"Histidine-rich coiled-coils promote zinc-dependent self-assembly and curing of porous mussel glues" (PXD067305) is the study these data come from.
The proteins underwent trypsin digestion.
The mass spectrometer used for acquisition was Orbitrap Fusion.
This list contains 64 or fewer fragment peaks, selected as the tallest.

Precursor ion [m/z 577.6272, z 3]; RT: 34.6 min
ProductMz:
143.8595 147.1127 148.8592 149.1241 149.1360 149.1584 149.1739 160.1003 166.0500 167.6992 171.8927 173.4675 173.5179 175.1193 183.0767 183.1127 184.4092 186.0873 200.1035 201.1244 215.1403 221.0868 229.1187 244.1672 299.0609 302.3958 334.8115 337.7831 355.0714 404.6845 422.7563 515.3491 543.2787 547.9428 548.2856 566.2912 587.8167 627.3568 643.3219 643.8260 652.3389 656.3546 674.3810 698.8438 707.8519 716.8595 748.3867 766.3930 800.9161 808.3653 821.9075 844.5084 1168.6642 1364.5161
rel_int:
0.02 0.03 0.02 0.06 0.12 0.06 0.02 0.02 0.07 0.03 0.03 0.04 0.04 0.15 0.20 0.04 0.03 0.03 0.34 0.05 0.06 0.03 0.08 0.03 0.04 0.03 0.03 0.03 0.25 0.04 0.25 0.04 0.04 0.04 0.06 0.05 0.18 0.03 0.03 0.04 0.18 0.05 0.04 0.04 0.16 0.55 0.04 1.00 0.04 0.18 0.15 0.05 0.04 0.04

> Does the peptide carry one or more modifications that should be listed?
No reportable modification.

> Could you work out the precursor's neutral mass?
1729.860 Da [(m/z − 1.00728) × 3].

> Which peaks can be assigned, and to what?
m/z 175.1193: y1 +R
m/z 515.3491: y4 +ALR
m/z 844.5084: y7 +SIE
m/z 422.7563: y7++
m/z 587.8167: y10++ +SQD
m/z 652.3389: y11++ +E
m/z 716.8595: y12++ +E
m/z 766.3930: y13++ +V
m/z 200.1035: b2 +AQ
m/z 627.3568: y5-NH3
m/z 643.8260: y11-NH3++
m/z 707.8519: y12-H2O++
m/z 821.9075: y14-NH3++
m/z 183.0767: b2-NH3
m/z 183.1127: int SI-H2O
m/z 201.1244: int SI
m/z 229.1187: int VE

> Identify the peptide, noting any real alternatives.
AQVEESQDSIEALRR
Probability: 99%

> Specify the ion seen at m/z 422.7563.
Peak at m/z 422.7563, assigned y7++: the last 7 residues (SIEALRR), charge 2+.

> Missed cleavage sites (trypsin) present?
1 missed: after R14.